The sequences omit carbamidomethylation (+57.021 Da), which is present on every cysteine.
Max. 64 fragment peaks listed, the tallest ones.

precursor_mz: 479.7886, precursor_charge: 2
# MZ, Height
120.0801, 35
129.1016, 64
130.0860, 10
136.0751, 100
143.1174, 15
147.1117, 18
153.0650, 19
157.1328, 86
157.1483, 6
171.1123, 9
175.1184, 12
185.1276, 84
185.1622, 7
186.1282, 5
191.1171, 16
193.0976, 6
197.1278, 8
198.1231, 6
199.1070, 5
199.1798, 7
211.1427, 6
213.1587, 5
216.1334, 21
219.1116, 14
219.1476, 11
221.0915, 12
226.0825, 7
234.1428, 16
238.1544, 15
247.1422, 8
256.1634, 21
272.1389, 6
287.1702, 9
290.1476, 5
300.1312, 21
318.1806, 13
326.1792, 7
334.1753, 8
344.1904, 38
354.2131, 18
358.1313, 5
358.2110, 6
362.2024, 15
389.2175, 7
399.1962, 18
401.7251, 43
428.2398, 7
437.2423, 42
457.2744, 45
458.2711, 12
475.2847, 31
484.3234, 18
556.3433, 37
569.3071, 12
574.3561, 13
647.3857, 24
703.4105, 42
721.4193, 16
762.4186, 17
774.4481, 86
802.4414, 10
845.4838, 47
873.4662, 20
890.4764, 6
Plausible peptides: unidentified
Neutral mass: 957.563 Da

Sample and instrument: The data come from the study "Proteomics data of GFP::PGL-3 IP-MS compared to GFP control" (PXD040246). The sample originates from Caenorhabditis elegans. Experimental condition: material: embryos; treatment: heat stress (26 °C); extract: GFP-Trap immunoprecipitation. Digestion protease: trypsin. Acquisition details: instrument Orbitrap Exploris 480, fragmentation HCD.